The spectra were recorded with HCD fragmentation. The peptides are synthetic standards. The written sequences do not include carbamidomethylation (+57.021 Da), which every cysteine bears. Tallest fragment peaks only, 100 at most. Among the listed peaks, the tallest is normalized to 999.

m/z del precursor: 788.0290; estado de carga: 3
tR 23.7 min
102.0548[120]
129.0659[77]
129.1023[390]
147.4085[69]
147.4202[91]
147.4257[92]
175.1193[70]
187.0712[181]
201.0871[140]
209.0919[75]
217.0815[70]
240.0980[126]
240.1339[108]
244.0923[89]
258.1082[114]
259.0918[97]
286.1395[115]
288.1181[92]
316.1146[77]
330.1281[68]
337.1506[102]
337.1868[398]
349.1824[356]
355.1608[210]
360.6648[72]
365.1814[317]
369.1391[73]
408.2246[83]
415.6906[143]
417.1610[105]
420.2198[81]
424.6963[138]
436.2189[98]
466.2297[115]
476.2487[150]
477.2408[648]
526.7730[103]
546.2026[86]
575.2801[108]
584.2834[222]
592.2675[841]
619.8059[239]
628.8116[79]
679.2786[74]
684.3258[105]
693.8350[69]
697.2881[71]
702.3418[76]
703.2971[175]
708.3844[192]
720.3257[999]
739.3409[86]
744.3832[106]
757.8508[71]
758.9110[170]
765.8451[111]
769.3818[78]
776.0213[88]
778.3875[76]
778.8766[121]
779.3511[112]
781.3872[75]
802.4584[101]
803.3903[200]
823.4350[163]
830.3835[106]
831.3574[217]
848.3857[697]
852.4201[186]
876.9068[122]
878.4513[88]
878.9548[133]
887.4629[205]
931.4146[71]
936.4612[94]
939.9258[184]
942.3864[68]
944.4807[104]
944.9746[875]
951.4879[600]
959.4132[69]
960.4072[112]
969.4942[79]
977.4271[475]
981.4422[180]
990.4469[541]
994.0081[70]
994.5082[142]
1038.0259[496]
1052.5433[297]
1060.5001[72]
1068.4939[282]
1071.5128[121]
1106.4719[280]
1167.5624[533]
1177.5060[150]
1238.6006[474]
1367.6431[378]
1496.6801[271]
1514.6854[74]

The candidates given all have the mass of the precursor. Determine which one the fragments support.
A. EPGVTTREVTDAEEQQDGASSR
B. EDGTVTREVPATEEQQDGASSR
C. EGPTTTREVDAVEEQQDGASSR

A (EPGVTTREVTDAEEQQDGASSR).

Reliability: 0.99
Ion assignments: 175.1193 = y1, 349.1824 = y3, 420.2198 = y4, 477.2408 = y5, 592.2675 = y6, 720.3257 = y7, 360.6648 = y7++, 848.3857 = y8, 424.6963 = y8++, 977.4271 = y9, 1106.4719 = y10, 1177.5060 = y11, 697.2881 = y13++, 939.9258 = y17++, 990.4469 = y18++, 1068.4939 = y20++, 969.4942 = b9, 628.8116 = b12++, 1514.6854 = b14, 757.8508 = b14++, 703.2971 = y7-NH3, 831.3574 = y8-NH3, 415.6906 = y8-H2O++, 959.4132 = y9-H2O, 960.4072 = y9-NH3, 931.4146 = y17-NH3++, 981.4422 = y18-H2O++, 209.0919 = b2-H2O, 365.1814 = b4-H2O, 466.2297 = b5-H2O, 852.4201 = b8-H2O, 951.4879 = b9-H2O, 476.2487 = b9-H2O++, 1052.5433 = b10-H2O, 526.7730 = b10-H2O++, 1167.5624 = b11-H2O, 584.2834 = b11-H2O++, 1238.6006 = b12-H2O, 619.8059 = b12-H2O++, 1367.6431 = b13-H2O, 684.3258 = b13-H2O++, 1496.6801 = b14-H2O, 876.9068 = b16-H2O++, 102.0548 = a1, 129.0659 = internal GA, 187.0712 = internal DA, 201.0871 = internal AE, 217.0815 = internal TD, 240.0980 = internal EQ-H2O, 244.0923 = internal QD, 258.1082 = internal EQ, 259.0918 = internal EE, 288.1181 = internal TDA, 316.1146 = internal DAE, 330.1281 = internal AEE, 417.1610 = internal TDAE